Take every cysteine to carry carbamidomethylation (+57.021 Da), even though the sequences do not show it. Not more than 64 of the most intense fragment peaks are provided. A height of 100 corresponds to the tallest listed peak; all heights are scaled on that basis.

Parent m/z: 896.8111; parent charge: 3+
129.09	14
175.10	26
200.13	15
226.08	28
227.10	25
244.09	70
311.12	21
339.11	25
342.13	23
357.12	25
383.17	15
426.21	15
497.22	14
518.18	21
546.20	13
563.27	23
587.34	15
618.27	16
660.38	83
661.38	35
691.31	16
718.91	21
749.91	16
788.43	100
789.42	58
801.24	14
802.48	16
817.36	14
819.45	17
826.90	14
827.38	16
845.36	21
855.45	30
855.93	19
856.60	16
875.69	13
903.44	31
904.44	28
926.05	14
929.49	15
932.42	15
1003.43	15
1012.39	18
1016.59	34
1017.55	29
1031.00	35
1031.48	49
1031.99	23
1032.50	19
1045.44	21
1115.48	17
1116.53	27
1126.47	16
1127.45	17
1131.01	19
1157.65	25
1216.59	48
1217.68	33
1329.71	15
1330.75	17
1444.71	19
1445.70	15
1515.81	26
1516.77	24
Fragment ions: {"y1 +R": 175.10, "y5": 563.27, "y6 +P": 660.38, "y7 +K": 788.43, "y8 +D": 903.44, "y9 +L": 1016.59, "y10 +V": 1115.48, "y11 +T": 1216.59, "y12 +I": 1329.71, "y13 +D": 1444.71, "y14 +A": 1515.81, "y15++ +H": 827.38, "y16++ +G": 855.45, "y17++ +F": 929.49, "y19++ +GF": 1031.48, "y21++ +SI": 1131.01, "b2 +EN": 244.09, "b3 +L": 357.12, "b11++": 587.34, "y3-NH3": 342.13, "b2-H2O": 226.08, "b3-H2O": 339.11, "b5-H2O": 497.22, "y6 isotope": 661.38, "y7 isotope": 789.42, "y11 isotope": 1217.68, "y13 isotope": 1445.70, "y14 isotope": 1516.77}
Ranking: {"ENLASIGFFGHADITVLDKPGFIAR": "confident, 99%"}
Chemical formula: C124H190N32O35
Calculated monoisotopic mass: 2687.4071 Da
From protein: Aminomethyltransferase (gcvT, Q113P0)
Stretches of unproven order: E1-N2, S5-I6, G7-F8, G21-A24

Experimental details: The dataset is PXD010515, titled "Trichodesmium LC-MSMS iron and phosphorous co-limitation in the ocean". The sample was prepared from Trichodesmium erythraeum IMS101. Experimental condition: strain: IMS101. Proteins were digested with trypsin. The mass spectrometer used for acquisition was Orbitrap Fusion. Fragment tolerance: 0.5 m/z.